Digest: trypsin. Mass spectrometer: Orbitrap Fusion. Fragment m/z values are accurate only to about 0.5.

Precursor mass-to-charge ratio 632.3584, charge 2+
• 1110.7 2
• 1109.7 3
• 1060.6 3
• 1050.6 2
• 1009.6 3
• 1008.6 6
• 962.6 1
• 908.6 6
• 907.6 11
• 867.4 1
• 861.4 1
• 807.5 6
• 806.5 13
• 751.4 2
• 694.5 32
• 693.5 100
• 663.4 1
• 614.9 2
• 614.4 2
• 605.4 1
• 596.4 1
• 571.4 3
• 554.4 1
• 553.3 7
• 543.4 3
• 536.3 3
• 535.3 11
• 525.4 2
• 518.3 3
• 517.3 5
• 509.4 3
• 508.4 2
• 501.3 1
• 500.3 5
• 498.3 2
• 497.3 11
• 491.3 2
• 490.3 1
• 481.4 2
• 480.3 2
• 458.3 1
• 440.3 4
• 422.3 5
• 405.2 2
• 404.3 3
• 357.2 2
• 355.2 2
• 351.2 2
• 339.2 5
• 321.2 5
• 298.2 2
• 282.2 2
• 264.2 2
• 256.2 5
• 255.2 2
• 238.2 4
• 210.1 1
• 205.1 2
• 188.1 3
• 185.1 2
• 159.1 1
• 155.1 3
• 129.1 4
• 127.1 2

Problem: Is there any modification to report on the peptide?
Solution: None.

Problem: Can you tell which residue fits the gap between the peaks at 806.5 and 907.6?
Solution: Gap 101.1: threonine (T), residue mass 101.0.

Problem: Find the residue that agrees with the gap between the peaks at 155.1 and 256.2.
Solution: Subtraction gives 101.1, which matches the residue mass of threonine (T) (101.0).

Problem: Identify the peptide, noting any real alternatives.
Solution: GPTTTIPVPGAPR
Certainty: secure, 99%
Alternatives: -

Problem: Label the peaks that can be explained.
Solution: 497.3 = y5; 693.5 = y7; 806.5 = y8; 907.6 = y9; 1008.6 = y10; 1109.7 = y11; 155.1 = b2; 256.2 = b3; 571.4 = b6; 480.3 = y5-NH3; 238.2 = b3-H2O; 339.2 = b4-H2O; 440.3 = b5-H2O; 553.3 = b6-H2O; 127.1 = a2; 543.4 = a6; 498.3 = y5 isotope; 554.4 = b6-H2O isotope; 694.5 = y7 isotope; 807.5 = y8 isotope; 908.6 = y9 isotope; 1009.6 = y10 isotope; 1110.7 = y11 isotope

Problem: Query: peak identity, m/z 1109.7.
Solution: mz=1109.7; ion=y11; description=the last 11 residues (TTTIPVPGAPR), charge 1+

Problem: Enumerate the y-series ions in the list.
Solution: y5, y7, y8, y9, y10 and y11.

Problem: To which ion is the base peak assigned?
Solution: The identity of the m/z 693.5 peak is y7: the last 7 residues (PVPGAPR), charge 1+.